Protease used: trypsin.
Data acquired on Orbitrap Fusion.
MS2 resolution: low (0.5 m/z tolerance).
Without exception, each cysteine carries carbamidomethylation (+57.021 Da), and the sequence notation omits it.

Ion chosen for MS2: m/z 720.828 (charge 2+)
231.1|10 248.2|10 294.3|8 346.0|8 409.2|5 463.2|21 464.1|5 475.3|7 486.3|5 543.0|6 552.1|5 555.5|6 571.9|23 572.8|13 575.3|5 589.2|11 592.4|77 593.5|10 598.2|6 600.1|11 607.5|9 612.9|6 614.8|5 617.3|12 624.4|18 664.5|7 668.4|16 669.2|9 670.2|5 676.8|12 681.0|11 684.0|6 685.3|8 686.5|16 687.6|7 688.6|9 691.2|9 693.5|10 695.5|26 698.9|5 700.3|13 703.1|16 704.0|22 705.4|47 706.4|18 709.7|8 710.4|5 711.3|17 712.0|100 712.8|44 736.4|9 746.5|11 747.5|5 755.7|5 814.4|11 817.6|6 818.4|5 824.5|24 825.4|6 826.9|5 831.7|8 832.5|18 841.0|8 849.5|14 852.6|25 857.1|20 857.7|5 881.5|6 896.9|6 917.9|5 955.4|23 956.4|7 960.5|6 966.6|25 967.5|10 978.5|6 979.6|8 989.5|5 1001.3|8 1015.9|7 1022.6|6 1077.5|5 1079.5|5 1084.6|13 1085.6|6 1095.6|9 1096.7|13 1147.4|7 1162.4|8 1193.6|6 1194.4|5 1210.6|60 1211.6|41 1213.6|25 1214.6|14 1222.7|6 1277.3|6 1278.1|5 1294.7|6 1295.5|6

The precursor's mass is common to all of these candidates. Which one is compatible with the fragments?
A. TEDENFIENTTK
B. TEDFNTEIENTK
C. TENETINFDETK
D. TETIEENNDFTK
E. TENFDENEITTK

Choose A, TEDENFIENTTK. Matched b and y ions: 18 for A, 10 for B, 10 for C, 10 for D and 12 for E.

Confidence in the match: 99%
Ions assigned: 231.1 is b(2) | 248.2 is y(2) | 346.0 is b(3) | 463.2 is y(4) | 464.1 is y(4) isotope | 475.3 is b(4) | 575.3 is y(5)-17 | 589.2 is b(5) | 592.4 is y(5) | 593.5 is y(5) isotope | 705.4 is y(6) | 706.4 is y(6) isotope | 712.0 is precursor-18(2+) | 736.4 is b(6) | 832.5 is b(7)-17 | 849.5 is b(7) | 852.6 is y(7) | 960.5 is b(8)-18 | 966.6 is y(8) | 967.5 is y(8) isotope | 978.5 is b(8) | 1095.6 is y(9) | 1210.6 is y(10) | 1211.6 is y(10) isotope | 1294.7 is b(11)